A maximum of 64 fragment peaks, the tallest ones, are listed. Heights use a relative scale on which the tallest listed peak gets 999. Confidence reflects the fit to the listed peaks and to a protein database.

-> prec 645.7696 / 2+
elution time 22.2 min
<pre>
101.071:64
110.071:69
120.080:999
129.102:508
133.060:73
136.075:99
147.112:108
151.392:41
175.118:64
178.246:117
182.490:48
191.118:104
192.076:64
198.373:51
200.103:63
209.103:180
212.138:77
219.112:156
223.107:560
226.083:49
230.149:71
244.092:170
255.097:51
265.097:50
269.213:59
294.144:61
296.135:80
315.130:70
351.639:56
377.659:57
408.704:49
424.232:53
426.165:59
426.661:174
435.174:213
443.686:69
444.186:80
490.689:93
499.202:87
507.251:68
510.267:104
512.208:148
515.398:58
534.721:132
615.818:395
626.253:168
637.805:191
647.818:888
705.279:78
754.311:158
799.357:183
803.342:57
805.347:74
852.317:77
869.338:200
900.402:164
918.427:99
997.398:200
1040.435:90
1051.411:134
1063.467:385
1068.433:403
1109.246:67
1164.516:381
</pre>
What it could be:
- AHSTDNQDQAFG [0.99]
Modified residues: none | Chemical formula: C52H75N17O22 | Monoisotopic mass: 1289.5273 Da | Share of listed intensity explained: 50% | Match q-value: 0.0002 | Observed mass: 1289.525 Da | Cleavage: one end was not made by the enzyme | Stretches of unproven order: A1-H2, T4-D5, F11-G12
Peak labels:
<pre>
101.071:64 (imm Q)
110.071:69 (imm H)
120.080:999 (imm F)
129.102:508 (none)
133.060:73 (none)
136.075:99 (none)
147.112:108 (none)
151.392:41 (none)
175.118:64 (none)
178.246:117 (none)
182.490:48 (none)
191.118:104 (int(AF-28))
192.076:64 (none)
198.373:51 (none)
200.103:63 (int(QA))
209.103:180 (b2)
212.138:77 (none)
219.112:156 (int(AF))
223.107:560 (y2)
226.083:49 (none)
230.149:71 (none)
244.092:170 (int(QD))
255.097:51 (none)
265.097:50 (none)
269.213:59 (none)
294.144:61 (y3)
296.135:80 (b3)
315.130:70 (int(DQA))
351.639:56 (none)
377.659:57 (b7^2)
408.704:49 (none)
424.232:53 (none)
426.165:59 (b8-18^2)
426.661:174 (b8-17^2)
435.174:213 (b8^2)
443.686:69 (none)
444.186:80 (none)
490.689:93 (b9-17^2)
499.202:87 (b9^2)
507.251:68 (none)
510.267:104 (none)
512.208:148 (b5)
515.398:58 (none)
534.721:132 (b10^2)
615.818:395 (none)
626.253:168 (b6)
637.805:191 (none)
647.818:888 (none)
705.279:78 (none)
754.311:158 (b7)
799.357:183 (none)
803.342:57 (none)
805.347:74 (none)
852.317:77 (b8-17)
869.338:200 (b8)
900.402:164 (none)
918.427:99 (none)
997.398:200 (b9)
1040.435:90 (a10)
1051.411:134 (b10-17)
1063.467:385 (none)
1068.433:403 (b10)
1109.246:67 (none)
1164.516:381 (none)
</pre>

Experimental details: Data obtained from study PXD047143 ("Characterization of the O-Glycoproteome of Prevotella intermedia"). Sample origin: Prevotella intermedia ATCC 25611 = DSM 20706. Sample details: strain: ATCC 25611. Digestion protease: trypsin. MS instrument: Orbitrap Fusion Lumos.